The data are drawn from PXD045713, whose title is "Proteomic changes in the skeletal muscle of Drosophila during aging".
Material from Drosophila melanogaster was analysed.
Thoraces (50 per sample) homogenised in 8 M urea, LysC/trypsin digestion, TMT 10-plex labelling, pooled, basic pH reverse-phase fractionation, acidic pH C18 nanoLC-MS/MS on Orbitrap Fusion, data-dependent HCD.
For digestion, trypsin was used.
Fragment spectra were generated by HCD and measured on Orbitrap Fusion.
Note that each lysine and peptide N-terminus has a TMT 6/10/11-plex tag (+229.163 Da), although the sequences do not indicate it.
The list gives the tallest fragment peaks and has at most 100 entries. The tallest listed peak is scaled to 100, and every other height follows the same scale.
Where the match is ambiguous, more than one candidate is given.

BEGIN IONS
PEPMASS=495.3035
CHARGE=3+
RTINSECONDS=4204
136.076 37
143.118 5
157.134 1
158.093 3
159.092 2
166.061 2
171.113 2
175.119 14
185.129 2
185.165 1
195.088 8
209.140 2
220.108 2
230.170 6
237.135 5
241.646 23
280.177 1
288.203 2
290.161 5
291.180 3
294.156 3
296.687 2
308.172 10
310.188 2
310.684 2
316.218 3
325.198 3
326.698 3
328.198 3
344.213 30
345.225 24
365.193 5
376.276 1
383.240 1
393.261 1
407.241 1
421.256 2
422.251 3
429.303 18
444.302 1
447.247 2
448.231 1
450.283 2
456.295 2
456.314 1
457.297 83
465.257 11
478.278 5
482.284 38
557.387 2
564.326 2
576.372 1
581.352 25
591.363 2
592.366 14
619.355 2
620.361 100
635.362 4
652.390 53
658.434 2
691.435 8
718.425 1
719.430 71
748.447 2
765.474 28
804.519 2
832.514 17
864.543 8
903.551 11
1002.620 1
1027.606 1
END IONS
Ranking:
* NLYVIAVHGIR | 0.99
Error: +0.9 ppm | Intensity explained: 93% | Bond coverage: 10 of 10 | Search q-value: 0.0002 | Neutral mass: 1482.889 Da | Order not fixed by the main ion series: none
Ions assigned:
175.119	y1
288.203	y2
345.225	y3
482.284	y4
241.646	y4(2+)
581.352	y5
291.180	y5(2+)
652.390	y6
326.698	y6(2+)
765.474	y7
383.240	y7(2+)
864.543	y8
1027.606	y9
344.213	b1
457.297	b2
620.361	b3
719.430	b4
832.514	b5
903.551	b6
1002.620	b7
158.093	y1-NH3
328.198	y3-NH3
465.257	y4-NH3
564.326	y5-NH3
635.362	y6-NH3
748.447	y7-NH3
316.218	a1
429.303	a2
592.366	a3
691.435	a4
804.519	a5
143.118	internal AV-CO
157.134	internal IA-CO
171.113	internal AV
185.129	internal IA
195.088	internal HG
209.140	internal VH-CO
237.135	internal VH
294.156	internal VHG
308.172	internal AVH
365.193	internal AVHG
407.241	internal VHGI
421.256	internal IAVH
136.076	imm. Y
230.170	tag ion